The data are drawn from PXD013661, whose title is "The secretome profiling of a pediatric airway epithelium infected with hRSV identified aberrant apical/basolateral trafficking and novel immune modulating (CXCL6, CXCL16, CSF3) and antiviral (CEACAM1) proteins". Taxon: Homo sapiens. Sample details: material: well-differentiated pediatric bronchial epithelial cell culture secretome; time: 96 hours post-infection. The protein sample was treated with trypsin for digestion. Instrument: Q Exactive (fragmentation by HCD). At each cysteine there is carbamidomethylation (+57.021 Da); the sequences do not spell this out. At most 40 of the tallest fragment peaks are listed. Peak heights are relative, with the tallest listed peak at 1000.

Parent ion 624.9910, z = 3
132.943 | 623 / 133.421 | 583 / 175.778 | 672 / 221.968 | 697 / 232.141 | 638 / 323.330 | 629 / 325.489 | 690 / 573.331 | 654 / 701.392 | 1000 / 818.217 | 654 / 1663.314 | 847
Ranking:
* [Acetyl]-AVSTEELEATVQEVLGR [60%]
Peaks accounted for:
* 232.141 = y2
* 573.331 = y5
* 701.392 = y6